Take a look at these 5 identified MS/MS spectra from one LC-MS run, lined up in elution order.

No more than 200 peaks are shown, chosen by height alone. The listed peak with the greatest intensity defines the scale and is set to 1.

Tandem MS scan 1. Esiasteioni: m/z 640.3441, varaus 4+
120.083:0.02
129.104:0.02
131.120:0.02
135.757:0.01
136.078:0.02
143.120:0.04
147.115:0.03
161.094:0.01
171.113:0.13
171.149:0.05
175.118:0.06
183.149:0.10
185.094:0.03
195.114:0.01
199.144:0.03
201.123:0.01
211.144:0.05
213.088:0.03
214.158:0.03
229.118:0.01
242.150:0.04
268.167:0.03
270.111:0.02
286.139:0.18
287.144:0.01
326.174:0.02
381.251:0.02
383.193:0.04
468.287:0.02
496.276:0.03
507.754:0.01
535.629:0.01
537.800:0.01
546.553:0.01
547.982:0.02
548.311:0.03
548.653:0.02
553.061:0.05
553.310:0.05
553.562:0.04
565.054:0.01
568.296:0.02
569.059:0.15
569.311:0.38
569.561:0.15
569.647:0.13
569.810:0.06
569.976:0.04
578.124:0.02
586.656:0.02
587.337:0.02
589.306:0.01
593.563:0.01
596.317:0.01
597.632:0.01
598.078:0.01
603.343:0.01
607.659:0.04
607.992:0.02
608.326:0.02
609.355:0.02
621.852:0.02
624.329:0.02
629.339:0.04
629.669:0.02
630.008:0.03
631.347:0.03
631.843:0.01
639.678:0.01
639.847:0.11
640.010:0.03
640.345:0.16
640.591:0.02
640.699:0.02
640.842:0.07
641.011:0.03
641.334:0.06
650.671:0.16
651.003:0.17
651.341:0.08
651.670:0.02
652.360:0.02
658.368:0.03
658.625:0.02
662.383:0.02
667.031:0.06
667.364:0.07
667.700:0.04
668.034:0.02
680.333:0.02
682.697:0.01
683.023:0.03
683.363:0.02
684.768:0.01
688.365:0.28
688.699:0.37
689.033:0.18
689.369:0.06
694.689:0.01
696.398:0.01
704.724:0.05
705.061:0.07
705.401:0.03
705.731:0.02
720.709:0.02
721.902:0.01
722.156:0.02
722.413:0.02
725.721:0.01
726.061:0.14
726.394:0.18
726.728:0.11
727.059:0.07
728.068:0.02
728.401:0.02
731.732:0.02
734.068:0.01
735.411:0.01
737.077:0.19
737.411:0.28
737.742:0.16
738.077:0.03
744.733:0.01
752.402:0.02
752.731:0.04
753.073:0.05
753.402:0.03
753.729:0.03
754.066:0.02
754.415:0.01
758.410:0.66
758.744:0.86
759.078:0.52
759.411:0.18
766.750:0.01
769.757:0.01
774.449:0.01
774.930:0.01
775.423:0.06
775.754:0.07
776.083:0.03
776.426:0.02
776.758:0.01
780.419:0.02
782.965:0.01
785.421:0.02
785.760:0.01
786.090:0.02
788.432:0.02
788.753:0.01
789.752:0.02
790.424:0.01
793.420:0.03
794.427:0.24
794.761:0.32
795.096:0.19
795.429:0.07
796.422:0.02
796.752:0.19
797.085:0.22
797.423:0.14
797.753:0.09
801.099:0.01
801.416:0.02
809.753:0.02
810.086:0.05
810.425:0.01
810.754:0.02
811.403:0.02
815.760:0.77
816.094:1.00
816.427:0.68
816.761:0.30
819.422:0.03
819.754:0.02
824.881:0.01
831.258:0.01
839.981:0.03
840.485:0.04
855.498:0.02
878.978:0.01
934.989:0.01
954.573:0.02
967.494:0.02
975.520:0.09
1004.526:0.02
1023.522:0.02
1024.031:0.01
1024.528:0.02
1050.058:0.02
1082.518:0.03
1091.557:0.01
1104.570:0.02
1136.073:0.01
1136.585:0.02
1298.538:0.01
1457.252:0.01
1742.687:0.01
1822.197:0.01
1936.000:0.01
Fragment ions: y1 +R (175.118) | y13^3 (535.629) | y14^3 +T (569.311) | y15^3 +D (607.659) | y16^3 +E (650.671) | y17^3 +L (688.365) | y18^3 +L (726.061) | y19^3 +P (758.410) | y19^4 (569.059) | y20^3 +D (796.752) | y21^3 +G (815.760) | b2 +IG (171.113) | b3 +D (286.139) | b4 +P (383.193) | b5 +L (496.276) | b6 +L (609.355) | b15^2 (819.422) | b20^3 (752.402) | y6-NH3 (790.424) | y13-NH3^2 (794.427) | y17-NH3^2 (1023.522) | a2 (143.120) | prec^4 (640.345) | int(PL-CO) (183.149) | int(DP-CO) (185.094) | int(PL) (211.144) | int(DP) (213.088) | int(GPL) (268.167) | int(GDP) (270.111) | int(DPL) (326.174) | int(GPLI) (381.251) | int(PLLED) (568.296) | b3 iso1 (287.144) | y14^3 iso1 (569.647) | y15^3 iso1 (607.992) | y15^3 iso2 (608.326) | prec^4 iso1 (640.591) | y16^3 iso1 (651.003) | y16^3 iso2 (651.341) | y16^3 iso3 (651.670) | y17^3 iso1 (688.699) | y17^3 iso2 (689.033) | y17^3 iso3 (689.369) | y18^3 iso1 (726.394) | y18^3 iso2 (726.728) | y18^3 iso3 (727.059) | b20^3 iso1 (752.731) | y19^3 iso1 (758.744) | y19^3 iso2 (759.078) | y19^3 iso3 (759.411) | y20^3 iso1 (797.085) | y20^3 iso2 (797.423) | y20^3 iso3 (797.753) | y21^3 iso1 (816.094) | y21^3 iso2 (816.427) | y21^3 iso3 (816.761) | y17-NH3^2 iso1 (1024.031) | y17-NH3^2 iso2 (1024.528)
Candidate peptides:
1. IGDPLLEDTRM[Oxidation]GPLINRPHLER	98%
PTMs: oxidation on M11 | Chemical formula: C110H184N34O34S

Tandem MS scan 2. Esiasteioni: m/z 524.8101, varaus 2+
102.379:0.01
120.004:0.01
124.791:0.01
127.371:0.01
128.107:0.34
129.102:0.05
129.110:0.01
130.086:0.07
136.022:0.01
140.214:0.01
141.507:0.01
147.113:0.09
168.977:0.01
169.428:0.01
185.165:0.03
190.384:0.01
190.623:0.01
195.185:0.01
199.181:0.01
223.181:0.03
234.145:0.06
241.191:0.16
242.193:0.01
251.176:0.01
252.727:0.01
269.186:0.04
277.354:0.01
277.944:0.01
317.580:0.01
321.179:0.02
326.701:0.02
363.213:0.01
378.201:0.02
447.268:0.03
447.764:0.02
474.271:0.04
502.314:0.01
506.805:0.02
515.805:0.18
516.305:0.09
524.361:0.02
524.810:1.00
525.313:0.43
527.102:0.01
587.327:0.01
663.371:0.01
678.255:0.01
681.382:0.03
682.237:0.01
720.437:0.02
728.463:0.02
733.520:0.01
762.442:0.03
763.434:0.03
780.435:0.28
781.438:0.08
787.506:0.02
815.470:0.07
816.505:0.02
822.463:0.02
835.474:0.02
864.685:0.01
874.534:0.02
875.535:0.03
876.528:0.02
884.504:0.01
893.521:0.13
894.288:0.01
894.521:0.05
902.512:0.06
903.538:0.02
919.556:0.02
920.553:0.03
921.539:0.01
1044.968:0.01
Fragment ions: y1 +K (147.113) | y2 +S (234.145) | y3 +S (321.179) | y4 +G (378.201) | y7 +VRF (780.435) | y8 +I (893.521) | y8^2 (447.268) | b2 +[Acetyl]-LI (269.186) | b7 (815.470) | b8 +S (902.512) | y1-H2O (129.102) | y1-NH3 (130.086) | b2-H2O (251.176) | b8-H2O (884.504) | a1 (128.107) | a2 (241.191) | prec-H2O^2 (515.805) | prec^2 (524.810) | a1 iso1 (129.110) | a2 iso1 (242.193) | prec-H2O^2 iso1 (516.305) | prec^2 iso1 (525.313) | y7 iso1 (781.438) | y8 iso1 (894.521)
Candidate peptides:
1. [Acetyl]-LIVRFGSSK	99%
PTMs: acetylation on the N-terminus | Chemical formula: C48H81N13O13

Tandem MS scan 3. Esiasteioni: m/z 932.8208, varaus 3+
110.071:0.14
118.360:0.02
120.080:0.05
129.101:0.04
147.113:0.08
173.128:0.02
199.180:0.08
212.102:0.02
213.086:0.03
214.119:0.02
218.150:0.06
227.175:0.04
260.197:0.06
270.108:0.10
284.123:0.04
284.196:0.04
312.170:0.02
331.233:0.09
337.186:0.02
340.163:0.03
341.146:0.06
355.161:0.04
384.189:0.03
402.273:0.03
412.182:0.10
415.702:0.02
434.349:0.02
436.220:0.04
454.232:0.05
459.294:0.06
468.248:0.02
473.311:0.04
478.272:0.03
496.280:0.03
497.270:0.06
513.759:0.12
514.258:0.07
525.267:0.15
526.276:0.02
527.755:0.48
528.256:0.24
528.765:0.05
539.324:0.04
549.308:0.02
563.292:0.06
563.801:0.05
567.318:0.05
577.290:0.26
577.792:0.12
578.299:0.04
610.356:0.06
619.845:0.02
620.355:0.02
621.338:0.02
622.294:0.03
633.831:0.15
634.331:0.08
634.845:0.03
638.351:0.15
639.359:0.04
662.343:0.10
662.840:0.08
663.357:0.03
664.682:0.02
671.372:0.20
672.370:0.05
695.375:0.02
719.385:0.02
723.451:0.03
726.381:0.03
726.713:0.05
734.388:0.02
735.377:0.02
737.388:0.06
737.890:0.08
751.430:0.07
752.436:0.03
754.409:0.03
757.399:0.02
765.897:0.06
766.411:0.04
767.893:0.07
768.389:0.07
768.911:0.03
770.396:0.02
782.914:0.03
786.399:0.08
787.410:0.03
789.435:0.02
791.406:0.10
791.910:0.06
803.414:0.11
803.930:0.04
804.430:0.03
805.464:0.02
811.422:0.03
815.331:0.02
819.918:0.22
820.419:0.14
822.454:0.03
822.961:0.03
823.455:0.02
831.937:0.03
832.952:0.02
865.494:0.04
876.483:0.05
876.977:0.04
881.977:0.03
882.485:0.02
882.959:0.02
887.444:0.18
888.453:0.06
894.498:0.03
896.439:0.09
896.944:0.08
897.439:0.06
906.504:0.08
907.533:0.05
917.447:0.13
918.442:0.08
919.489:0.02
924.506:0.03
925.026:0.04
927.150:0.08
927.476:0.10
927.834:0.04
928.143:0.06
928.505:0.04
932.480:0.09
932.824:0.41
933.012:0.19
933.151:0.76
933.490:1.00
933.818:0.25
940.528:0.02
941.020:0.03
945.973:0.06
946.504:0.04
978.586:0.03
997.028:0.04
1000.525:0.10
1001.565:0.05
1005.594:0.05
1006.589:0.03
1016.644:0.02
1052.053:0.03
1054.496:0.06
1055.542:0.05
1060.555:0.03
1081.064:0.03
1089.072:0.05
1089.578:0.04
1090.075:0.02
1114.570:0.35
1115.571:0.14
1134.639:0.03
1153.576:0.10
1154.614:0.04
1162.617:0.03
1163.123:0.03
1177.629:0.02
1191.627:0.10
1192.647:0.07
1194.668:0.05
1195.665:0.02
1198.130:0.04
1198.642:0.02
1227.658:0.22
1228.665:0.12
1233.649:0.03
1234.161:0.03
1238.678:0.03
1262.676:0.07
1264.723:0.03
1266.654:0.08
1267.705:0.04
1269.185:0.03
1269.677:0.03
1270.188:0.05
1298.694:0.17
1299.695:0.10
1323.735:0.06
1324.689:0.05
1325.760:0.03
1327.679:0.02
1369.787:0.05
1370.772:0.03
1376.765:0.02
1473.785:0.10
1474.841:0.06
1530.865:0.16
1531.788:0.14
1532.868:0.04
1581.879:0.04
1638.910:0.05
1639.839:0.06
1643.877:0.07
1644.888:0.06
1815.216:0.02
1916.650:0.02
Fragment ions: y1 +K (147.113) | y2 +L (260.197) | y3 +A (331.233) | y4 +A (402.273) | y5 +A (473.311) | y8 +QGF (805.464) | y9 +T (906.504) | y12 +GEV (1191.627) | y13 +A (1262.676) | y15 +PN (1473.785) | y15^2 (737.388) | y16^2 +G (765.897) | y17 +L (1643.877) | b8 (917.447) | b9 +H (1054.496) | b9^2 (527.755) | b10 +V (1153.576) | b10^2 (577.290) | b11 +L (1266.654) | b11^2 (633.831) | b12^2 +G (662.343) | b14^2 +PN (767.893) | b15^2 +A (803.414) | b17^2 +GE (896.439) | b18^2 +V (945.973) | y1-H2O (129.101) | b17-H2O^2 (887.444) | prec-NH3^3 (927.150) | prec^3 (932.824) | int(AAA) (214.119) | int(GPNA) (340.163) | imm H (110.071) | imm F (120.080) | b9^2 iso1 (528.256) | b10^2 iso1 (577.792) | b10^2 iso2 (578.299) | b11^2 iso1 (634.331) | b12^2 iso1 (662.840) | y15^2 iso1 (737.890) | b14^2 iso1 (768.389) | b17^2 iso1 (896.944) | b17^2 iso2 (897.439) | prec^3 iso1 (933.151) | prec^3 iso2 (933.490) | prec^3 iso3 (933.818) | y17 iso1 (1644.888)
Candidate peptides:
1. DNERVVGFHVLGPNAGEVTQGFAAALK	99%
PTMs: none | Chemical formula: C124H194N36O38

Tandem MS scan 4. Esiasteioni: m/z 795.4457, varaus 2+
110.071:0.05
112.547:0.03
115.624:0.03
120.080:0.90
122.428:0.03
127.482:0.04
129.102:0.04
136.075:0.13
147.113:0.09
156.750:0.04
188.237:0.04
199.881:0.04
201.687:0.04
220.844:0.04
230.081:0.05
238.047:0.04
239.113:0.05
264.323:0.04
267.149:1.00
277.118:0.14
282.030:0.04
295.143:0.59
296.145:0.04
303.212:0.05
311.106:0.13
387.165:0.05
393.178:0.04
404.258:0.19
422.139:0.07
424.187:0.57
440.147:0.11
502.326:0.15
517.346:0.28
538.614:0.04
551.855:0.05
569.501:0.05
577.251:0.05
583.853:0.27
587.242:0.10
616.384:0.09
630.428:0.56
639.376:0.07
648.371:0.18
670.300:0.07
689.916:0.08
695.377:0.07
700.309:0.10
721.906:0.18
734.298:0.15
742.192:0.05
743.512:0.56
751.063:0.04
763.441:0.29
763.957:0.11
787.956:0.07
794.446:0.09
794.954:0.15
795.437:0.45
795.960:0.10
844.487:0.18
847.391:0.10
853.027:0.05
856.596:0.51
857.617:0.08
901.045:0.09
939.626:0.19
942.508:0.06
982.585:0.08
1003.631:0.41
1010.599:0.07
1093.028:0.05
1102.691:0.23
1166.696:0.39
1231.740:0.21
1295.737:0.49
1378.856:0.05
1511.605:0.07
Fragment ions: y1 +K (147.113) | y2 +R (303.212) | y3 +T (404.258) | y4 +L (517.346) | y5 +L (630.428) | y6 +I (743.512) | y7 +I (856.596) | y8 +M[Oxidation] (1003.631) | y9 +Y (1166.696) | y9^2 (583.853) | y10 +E (1295.737) | y10^2 (648.371) | y11^2 +F (721.906) | b2 +FF (295.143) | b3 +E (424.187) | y1-H2O (129.102) | y9-CH4SO (1102.691) | y9-CH4SO^2 (551.855) | y10-CH4SO (1231.740) | a2 (267.149) | prec-CH4SO^2 (763.441) | prec^2 (795.437) | int(FE) (277.118) | int(YM[Oxidation]) (311.106) | int(EYM[Oxidation]-H2O) (422.139) | int(EYM[Oxidation]) (440.147) | imm F (120.080) | imm Y (136.075) | b2 iso1 (296.145)
Candidate peptides:
1. FFEYM[Oxidation]IILLTRK	99%
PTMs: oxidation on M5 | Chemical formula: C77H120N16O18S

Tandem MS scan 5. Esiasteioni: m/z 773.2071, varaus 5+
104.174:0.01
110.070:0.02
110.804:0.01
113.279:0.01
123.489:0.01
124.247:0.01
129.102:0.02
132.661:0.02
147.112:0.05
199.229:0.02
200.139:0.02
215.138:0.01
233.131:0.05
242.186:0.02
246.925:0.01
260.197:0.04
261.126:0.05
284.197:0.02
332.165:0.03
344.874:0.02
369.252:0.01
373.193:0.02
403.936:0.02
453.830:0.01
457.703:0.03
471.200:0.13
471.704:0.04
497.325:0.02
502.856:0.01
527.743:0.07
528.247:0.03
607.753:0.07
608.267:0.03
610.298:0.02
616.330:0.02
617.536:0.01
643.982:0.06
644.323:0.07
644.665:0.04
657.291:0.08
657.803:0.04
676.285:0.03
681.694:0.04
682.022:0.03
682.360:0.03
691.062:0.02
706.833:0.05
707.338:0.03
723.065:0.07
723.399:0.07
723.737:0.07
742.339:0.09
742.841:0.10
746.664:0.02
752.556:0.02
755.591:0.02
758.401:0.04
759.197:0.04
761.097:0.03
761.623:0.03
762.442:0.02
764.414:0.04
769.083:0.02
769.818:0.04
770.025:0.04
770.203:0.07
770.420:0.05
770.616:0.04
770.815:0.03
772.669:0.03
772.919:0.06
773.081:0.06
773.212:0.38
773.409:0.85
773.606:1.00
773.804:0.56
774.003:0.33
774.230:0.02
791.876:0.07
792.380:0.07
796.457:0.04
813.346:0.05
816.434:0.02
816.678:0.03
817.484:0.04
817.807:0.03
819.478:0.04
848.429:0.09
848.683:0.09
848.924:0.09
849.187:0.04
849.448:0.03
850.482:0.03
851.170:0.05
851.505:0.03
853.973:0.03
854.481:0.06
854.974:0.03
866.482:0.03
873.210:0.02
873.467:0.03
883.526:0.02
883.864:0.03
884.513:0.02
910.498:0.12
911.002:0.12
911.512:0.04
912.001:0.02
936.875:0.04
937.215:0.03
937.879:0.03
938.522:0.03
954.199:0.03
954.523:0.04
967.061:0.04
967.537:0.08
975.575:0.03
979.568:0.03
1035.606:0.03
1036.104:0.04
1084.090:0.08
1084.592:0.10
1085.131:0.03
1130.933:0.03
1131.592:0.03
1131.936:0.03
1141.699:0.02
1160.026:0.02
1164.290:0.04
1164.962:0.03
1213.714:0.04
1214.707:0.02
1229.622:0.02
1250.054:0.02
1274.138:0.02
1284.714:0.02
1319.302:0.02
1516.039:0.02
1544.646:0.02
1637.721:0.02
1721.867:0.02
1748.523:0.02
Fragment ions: y1 +K (147.112) | y2 +L (260.197) | y15^2 (796.457) | y16^2 +D (853.973) | y17^2 +L (910.498) | y18^2 +I (967.061) | y20^2 +PH (1084.090) | y20^3 (723.065) | y24^3 (850.482) | y25^3 +V (883.526) | b5 (676.285) | b6 +H (813.346) | b7^2 +Q (471.200) | b8^2 +L (527.743) | b9^2 +C[Carbamidomethyl] (607.753) | b10^2 +V (657.291) | b11^2 +V (706.833) | b12^2 +A (742.339) | b13^2 +V (791.876) | b14^2 +L (848.429) | b16^3 +PH (643.982) | b17^3 +I (681.694) | y1-H2O (129.102) | y2-H2O (242.186) | prec-NH3^5 (769.818) | prec^5 (773.212) | int(AVL) (284.197) | int(VVAV) (369.252) | int(LC[Carbamidomethyl]V) (373.193) | imm H (110.070) | b7^2 iso1 (471.704) | b8^2 iso1 (528.247) | b17^3 iso1 (682.022) | b17^3 iso2 (682.360) | b11^2 iso1 (707.338) | y20^3 iso1 (723.399) | y20^3 iso2 (723.737) | b12^2 iso1 (742.841) | prec-NH3^5 iso1 (770.025) | prec^5 iso1 (773.409) | prec^5 iso2 (773.606) | prec^5 iso3 (773.804) | b13^2 iso1 (792.380) | b14^2 iso1 (848.924) | y16^2 iso1 (854.481) | y25^3 iso1 (883.864) | y17^2 iso1 (911.002) | y20^2 iso1 (1084.592)
Candidate peptides:
1. RTC[Carbamidomethyl]EEHQLC[Carbamidomethyl]VVAVLPHILDTGAAGRNSYLEVLLK	90%
PTMs: carbamidomethylation on C3 and carbamidomethylation on C9 | Chemical formula: C168H277N49O51S2

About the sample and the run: The material is from Homo sapiens. The peptides come from proteins digested with trypsin. Spectra were acquired by HCD fragmentation.